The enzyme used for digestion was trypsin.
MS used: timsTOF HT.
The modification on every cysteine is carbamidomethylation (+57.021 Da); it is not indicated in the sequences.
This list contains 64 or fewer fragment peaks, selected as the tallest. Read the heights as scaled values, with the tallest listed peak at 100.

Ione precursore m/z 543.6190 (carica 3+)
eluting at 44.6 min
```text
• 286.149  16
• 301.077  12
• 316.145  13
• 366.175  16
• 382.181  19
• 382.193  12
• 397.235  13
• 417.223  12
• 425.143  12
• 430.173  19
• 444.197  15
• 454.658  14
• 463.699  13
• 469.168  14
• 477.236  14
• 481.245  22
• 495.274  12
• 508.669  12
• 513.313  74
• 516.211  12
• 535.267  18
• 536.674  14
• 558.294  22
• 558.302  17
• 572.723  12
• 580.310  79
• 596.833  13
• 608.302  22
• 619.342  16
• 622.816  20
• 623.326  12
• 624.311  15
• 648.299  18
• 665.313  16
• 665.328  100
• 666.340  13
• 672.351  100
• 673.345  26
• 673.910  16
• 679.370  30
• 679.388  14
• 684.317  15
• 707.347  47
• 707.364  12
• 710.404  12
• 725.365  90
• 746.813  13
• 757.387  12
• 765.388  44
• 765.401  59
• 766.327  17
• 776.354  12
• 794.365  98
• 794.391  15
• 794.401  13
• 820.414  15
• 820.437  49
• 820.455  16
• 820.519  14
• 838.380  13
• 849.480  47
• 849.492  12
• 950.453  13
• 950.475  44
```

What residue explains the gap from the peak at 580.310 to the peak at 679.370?
Gap of 99.060 observed, consistent with residue mass 99.068 for valine (V).

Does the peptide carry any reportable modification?
No modifications to list.

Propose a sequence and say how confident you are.
1. VWVEHEGLVYLER: 99%

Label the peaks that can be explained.
b2+ = 286.149; int(VEH) = 366.175; y8-NH3++ = 481.245; y9++ = 558.294; y4+ = 580.310; y10++ = 622.816; y11++ = 672.351; y5+ = 679.370; y12++ = 765.388; y7+ = 849.480; b8+ = 950.475

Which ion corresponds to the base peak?
That's y11++ at m/z 672.351, in other words the last 11 residues (VEHEGLVYLER), charge 2+.

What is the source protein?
DUF1015 domain-containing protein (NEF87_003666, A0ABY6HV41), residues 93 to 105.

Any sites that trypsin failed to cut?
None were missed.